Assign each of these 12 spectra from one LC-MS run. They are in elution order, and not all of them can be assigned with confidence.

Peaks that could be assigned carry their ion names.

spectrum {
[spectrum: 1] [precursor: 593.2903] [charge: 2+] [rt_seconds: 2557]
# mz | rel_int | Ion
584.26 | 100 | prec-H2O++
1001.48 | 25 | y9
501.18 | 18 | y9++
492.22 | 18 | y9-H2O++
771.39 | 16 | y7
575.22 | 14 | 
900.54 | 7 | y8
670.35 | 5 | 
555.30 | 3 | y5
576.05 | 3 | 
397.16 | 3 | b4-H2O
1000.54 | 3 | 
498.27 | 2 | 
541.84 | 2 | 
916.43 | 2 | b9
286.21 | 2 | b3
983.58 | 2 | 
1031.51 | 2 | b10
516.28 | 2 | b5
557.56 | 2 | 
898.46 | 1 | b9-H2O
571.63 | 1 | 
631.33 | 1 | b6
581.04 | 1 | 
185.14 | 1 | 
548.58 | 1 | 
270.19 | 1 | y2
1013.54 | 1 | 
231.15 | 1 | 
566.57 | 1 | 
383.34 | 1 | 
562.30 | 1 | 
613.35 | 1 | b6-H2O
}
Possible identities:
* ALTETDGDIDK(+8.01) [very strong]
Matched intensity: 83%; Backbone bonds with an ion: 7 of 10; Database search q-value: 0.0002; Order not fixed by the main ion series: A1-L2, G7-I9

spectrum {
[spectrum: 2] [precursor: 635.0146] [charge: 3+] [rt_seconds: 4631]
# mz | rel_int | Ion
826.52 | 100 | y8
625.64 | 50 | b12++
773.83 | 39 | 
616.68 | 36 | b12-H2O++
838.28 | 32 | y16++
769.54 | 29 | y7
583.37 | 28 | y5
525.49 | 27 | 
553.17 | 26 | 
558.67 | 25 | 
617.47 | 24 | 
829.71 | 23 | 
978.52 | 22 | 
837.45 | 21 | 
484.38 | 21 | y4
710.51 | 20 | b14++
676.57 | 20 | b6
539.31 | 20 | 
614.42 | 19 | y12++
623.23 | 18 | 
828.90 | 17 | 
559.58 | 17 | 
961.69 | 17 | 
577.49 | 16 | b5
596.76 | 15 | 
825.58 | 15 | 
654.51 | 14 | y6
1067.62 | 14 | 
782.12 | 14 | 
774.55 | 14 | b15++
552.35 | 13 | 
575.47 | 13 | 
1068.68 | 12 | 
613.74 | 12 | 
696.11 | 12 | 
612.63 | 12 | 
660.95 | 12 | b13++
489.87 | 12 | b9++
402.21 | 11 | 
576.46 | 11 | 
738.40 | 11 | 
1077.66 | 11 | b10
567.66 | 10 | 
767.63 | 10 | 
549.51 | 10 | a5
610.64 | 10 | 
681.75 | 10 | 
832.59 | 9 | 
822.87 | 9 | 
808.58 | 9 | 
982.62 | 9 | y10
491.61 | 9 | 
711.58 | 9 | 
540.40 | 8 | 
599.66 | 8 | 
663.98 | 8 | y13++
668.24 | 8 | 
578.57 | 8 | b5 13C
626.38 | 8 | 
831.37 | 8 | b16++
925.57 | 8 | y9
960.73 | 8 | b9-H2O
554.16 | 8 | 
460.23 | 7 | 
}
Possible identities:
* IDK(+8.01)IVVNMGVGDAVQNSK(+8.01) [very strong]
Matched intensity: 45%; Backbone bonds with an ion: 12 of 17; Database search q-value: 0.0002; Order not fixed by the main ion series: I1-D2, K3-V5, N7-M8, S17-K18

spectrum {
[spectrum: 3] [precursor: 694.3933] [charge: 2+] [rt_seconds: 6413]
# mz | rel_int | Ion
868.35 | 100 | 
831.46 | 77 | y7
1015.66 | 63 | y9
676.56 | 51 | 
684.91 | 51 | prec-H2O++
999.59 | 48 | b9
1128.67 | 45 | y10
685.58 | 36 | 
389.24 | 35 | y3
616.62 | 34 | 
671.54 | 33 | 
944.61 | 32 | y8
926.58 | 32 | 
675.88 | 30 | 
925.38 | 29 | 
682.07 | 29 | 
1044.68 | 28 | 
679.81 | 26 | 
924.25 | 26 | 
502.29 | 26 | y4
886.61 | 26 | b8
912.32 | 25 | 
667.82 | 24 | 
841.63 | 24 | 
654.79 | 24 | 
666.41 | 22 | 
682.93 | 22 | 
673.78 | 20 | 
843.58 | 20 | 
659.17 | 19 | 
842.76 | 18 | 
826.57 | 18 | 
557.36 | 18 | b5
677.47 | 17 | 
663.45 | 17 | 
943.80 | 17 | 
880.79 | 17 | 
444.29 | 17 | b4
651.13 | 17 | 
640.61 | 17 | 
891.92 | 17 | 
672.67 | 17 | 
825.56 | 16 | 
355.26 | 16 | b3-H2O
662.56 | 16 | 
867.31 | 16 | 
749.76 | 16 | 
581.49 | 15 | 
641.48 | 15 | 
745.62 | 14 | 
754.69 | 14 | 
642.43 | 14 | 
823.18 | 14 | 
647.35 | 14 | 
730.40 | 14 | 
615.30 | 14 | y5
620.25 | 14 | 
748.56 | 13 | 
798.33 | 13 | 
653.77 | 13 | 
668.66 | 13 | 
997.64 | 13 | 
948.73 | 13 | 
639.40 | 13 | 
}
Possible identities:
* (+57.02)-TTIAIDTILNQK [moderate]

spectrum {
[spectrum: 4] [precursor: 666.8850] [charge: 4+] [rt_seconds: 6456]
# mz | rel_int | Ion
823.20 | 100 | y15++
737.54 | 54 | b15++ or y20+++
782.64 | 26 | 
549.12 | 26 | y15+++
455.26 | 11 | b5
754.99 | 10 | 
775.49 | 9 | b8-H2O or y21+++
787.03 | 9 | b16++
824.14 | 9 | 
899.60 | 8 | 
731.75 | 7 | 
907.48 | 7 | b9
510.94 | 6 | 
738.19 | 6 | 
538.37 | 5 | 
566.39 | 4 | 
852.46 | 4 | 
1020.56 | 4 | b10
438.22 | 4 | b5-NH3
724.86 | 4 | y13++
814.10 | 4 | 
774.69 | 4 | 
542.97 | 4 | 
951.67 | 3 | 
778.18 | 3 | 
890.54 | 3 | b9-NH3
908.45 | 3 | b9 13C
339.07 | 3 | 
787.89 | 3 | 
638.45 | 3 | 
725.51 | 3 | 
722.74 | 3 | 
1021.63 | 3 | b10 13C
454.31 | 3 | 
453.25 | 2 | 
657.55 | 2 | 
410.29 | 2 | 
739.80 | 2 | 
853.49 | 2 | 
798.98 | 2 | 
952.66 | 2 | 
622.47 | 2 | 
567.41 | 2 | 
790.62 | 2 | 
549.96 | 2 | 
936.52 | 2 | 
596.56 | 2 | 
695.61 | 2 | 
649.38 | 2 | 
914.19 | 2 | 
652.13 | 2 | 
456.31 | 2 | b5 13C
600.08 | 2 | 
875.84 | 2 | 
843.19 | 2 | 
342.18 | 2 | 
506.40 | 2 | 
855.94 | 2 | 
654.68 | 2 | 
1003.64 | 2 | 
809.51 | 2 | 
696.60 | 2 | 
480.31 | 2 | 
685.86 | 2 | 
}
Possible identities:
* VGNALPLQNIPVGTVVH(+57.02)NIELKPGK [very weak]
* VGNALPLQNIPVGTVVHNIELK(+57.02)PGK [very weak]

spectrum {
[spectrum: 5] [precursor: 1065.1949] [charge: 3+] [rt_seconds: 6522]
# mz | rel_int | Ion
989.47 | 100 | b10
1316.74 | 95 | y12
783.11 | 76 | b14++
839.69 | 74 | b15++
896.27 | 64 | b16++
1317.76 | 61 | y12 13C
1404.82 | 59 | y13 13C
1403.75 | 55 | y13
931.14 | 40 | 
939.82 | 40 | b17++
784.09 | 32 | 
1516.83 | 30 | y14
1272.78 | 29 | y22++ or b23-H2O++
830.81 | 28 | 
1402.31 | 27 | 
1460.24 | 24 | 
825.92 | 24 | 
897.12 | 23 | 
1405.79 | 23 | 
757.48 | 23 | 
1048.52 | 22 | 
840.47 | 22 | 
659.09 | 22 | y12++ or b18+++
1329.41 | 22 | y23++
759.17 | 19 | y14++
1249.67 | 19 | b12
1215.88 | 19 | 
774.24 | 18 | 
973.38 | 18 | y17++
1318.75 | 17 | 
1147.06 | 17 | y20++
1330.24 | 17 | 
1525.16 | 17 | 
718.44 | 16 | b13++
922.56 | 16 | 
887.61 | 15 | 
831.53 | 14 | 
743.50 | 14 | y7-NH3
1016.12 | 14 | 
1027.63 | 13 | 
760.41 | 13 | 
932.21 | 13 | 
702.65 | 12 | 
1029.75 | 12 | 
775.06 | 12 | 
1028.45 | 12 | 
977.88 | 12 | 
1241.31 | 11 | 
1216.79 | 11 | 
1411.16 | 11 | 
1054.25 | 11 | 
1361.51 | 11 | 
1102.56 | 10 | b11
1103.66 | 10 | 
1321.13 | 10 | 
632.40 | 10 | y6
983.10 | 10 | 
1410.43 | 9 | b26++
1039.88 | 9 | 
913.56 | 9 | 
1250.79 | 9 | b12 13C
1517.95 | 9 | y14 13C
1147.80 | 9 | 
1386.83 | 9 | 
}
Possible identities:
* NNGGGHLN(+0.98)HSLFWELLSPNSEEKGTVVEK [very weak]
* NN(+0.98)GGGHLNHSLFWELLSPNSEEKGTVVEK [very weak]

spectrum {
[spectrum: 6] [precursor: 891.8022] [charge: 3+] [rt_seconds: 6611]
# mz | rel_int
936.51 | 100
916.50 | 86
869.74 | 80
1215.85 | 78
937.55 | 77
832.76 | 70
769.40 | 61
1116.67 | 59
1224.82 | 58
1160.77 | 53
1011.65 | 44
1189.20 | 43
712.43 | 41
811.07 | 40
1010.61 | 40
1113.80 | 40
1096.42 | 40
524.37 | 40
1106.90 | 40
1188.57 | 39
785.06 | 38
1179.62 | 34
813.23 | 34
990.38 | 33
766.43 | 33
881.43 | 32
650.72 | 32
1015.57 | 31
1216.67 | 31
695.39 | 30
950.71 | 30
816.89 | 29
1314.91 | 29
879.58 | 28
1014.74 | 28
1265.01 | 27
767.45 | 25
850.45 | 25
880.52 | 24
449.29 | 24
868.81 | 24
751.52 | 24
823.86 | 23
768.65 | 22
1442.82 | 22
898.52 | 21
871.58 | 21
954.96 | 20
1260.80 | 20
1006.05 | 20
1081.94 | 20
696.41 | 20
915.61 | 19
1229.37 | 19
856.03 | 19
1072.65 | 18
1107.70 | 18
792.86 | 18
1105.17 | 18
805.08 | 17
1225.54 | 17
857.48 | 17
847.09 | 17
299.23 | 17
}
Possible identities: none found

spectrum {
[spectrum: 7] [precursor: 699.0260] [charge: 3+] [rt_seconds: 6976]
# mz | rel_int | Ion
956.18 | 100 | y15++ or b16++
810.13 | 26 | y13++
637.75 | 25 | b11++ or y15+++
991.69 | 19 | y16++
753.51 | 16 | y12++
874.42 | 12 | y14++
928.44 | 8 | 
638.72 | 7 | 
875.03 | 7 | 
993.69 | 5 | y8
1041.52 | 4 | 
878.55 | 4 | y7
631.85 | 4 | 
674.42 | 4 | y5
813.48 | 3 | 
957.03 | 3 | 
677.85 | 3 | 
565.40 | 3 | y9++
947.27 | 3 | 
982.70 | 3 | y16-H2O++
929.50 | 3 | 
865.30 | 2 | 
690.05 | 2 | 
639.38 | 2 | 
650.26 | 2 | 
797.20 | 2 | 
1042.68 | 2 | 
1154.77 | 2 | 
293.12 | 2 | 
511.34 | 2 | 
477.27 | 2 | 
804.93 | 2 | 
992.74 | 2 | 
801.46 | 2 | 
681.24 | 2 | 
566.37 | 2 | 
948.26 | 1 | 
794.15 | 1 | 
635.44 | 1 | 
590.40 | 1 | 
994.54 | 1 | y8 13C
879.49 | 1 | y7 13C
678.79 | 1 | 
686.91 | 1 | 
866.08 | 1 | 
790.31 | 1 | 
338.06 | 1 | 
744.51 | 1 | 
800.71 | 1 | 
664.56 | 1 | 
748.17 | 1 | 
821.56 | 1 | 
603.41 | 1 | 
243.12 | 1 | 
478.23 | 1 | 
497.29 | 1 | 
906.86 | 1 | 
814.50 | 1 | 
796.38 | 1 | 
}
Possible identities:
* LAYEINDFK(+8.01)DGFYNIVR(+10.01) [very strong]
Matched intensity: 69%; Backbone bonds with an ion: 8 of 16; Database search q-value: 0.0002; Order not fixed by the main ion series: A2-Y3, N6-F8, G11-F12, Y13-R17

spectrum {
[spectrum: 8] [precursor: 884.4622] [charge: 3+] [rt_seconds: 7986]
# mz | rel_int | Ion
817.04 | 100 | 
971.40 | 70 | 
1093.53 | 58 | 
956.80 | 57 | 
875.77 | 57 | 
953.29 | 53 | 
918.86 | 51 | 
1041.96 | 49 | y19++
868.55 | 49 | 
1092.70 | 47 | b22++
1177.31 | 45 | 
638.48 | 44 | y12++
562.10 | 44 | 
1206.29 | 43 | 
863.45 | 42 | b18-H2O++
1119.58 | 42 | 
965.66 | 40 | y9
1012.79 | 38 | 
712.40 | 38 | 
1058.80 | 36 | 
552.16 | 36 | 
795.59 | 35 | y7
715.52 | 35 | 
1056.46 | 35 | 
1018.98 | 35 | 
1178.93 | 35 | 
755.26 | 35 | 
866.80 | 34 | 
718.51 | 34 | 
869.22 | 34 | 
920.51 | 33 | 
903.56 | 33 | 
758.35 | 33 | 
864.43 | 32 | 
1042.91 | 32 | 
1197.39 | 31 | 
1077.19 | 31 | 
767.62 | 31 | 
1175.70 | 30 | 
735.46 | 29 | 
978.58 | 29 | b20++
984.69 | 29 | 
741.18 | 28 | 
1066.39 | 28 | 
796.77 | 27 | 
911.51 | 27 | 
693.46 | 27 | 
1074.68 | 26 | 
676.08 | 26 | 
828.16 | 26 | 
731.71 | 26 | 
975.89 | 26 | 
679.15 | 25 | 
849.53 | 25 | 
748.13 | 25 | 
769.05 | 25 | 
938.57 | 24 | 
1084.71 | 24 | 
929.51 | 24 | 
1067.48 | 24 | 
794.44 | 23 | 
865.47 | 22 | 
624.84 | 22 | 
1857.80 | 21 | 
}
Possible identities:
* AGALAANYPFATIDPNVGIVEVPDAR(+10.01) [weak]

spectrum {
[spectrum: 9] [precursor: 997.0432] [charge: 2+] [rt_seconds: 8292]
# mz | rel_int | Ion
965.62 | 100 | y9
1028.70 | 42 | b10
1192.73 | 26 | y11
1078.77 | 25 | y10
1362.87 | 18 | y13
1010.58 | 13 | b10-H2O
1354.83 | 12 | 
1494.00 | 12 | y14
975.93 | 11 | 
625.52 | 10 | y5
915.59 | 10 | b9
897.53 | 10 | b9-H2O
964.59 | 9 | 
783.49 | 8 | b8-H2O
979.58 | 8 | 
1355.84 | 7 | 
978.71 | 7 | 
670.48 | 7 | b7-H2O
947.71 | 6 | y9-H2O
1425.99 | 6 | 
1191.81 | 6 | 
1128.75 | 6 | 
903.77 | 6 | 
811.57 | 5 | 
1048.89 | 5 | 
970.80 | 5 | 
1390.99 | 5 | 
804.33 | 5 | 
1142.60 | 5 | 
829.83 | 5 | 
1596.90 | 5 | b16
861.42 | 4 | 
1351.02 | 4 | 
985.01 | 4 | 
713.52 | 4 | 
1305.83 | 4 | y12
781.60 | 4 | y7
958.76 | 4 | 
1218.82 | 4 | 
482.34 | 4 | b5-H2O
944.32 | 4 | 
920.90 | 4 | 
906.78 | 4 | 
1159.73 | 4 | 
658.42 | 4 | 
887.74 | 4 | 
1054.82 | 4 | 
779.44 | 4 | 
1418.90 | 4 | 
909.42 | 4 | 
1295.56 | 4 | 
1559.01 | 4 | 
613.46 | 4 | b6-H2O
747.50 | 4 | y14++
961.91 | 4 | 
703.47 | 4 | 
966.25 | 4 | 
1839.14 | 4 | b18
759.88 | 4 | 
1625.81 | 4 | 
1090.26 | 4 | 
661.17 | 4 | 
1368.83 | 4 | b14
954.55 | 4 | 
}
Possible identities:
* TVDALMGLNLPSGVDIEIK(+8.01) [very strong]
Matched intensity: 60%; Backbone bonds with an ion: 10 of 18; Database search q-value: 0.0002; Order not fixed by the main ion series: T1-L5, P11-S12, G13-V14, D15-I16, E17-I18

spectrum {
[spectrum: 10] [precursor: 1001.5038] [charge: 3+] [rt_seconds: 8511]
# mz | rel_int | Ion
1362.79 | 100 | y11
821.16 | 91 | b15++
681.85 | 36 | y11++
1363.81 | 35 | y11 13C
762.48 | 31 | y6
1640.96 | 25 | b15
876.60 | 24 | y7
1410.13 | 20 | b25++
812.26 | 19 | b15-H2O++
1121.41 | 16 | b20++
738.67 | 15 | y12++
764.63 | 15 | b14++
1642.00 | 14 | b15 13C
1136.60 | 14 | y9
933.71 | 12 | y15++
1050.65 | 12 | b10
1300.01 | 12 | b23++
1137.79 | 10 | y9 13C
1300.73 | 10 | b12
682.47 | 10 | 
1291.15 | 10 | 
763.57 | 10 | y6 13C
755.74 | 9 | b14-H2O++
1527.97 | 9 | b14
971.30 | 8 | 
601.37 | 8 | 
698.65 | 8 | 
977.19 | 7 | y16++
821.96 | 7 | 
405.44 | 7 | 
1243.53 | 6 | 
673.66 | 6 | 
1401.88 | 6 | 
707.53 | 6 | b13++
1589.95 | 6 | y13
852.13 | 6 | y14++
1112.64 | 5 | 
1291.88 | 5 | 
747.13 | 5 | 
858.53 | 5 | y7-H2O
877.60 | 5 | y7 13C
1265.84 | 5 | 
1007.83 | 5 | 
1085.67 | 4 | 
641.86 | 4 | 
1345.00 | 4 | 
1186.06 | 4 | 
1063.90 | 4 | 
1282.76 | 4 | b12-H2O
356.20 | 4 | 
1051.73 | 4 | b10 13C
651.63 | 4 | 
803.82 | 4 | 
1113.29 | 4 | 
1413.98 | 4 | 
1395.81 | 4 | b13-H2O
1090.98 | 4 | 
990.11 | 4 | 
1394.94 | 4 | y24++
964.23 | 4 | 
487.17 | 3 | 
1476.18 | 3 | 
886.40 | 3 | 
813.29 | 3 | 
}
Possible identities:
* TLDIGGDK(+8.01)ELSYLNLPEEMNPFLGYR(+10.01) [very strong]
Matched intensity: 78%; Backbone bonds with an ion: 12 of 25; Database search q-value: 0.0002; Order not fixed by the main ion series: T1-L2, D3-L10, P16-E17, E18-M19, P21-L23, G24-Y25

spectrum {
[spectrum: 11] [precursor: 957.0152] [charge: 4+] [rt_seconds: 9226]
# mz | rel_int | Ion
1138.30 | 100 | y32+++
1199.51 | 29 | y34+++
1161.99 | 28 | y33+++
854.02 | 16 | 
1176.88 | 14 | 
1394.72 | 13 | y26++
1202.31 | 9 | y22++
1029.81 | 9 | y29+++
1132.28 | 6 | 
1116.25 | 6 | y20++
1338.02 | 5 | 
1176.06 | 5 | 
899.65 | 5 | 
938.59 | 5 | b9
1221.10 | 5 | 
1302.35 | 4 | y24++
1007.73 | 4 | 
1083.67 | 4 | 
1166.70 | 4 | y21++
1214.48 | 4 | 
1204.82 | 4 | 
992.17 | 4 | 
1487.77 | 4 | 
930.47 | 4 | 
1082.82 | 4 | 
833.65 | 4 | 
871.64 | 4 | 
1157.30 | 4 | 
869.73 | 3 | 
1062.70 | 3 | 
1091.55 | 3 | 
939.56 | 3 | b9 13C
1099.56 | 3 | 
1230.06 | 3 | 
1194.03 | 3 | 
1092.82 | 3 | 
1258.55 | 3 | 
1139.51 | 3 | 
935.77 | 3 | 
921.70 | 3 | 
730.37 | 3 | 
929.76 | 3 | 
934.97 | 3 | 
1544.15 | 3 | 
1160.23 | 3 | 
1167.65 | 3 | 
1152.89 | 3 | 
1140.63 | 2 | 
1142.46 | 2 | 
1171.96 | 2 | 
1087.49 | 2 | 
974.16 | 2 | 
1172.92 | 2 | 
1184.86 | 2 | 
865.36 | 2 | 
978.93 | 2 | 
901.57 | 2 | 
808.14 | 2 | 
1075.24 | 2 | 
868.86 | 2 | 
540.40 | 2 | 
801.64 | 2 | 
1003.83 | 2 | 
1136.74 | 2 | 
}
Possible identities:
* VEIAPEVLSVIASIATSEVEGITGHFAELKETNLEK via the M+1 peak [strong]
Matched intensity: 52%; Backbone bonds with an ion: 10 of 35; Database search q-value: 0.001; Order not fixed by the main ion series: V1-E2, P5-V7, L8-S9, I11-A12, S13-I14, S17-K36

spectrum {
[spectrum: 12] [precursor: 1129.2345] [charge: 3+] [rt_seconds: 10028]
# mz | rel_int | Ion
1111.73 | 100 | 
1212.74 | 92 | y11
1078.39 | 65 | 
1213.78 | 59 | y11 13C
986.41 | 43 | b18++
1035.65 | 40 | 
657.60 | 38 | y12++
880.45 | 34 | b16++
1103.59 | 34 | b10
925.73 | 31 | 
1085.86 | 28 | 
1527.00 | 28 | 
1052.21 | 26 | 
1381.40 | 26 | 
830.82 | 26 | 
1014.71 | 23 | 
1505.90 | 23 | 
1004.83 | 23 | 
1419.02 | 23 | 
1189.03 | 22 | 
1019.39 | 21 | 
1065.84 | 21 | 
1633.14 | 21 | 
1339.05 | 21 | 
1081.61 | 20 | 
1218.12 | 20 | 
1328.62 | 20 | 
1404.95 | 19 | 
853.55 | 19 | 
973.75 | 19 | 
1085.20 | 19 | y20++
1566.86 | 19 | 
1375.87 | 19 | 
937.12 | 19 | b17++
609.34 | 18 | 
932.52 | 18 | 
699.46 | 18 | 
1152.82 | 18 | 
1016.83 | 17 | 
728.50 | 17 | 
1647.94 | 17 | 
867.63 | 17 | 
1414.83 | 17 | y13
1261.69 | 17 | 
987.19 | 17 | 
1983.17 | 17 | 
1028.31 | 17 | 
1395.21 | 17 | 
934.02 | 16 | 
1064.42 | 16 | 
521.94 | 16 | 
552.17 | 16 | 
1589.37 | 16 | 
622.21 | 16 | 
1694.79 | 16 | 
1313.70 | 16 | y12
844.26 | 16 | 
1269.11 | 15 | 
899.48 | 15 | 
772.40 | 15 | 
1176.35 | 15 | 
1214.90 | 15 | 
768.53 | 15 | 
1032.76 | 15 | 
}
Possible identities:
* FGSGWAWLVVNN(+0.98)GQLEIVTTPNQDNPLTEGK [very weak]
* FGSGWAWLVVNNGQLEIVTTPNQDNPLTEGK via the M+1 peak [very weak]

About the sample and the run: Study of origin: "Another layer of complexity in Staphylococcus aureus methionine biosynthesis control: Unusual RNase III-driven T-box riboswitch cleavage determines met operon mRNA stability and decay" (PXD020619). In terms of species, the sample is from Staphylococcus aureus subsp. aureus str. Newman. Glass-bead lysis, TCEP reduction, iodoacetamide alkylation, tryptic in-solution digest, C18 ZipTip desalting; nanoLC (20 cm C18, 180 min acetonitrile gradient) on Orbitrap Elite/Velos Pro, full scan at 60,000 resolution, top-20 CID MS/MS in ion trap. Proteins were subjected to digestion with trypsin. For these spectra the fragmentation method was CID. Fragment m/z values are accurate only to about 0.5.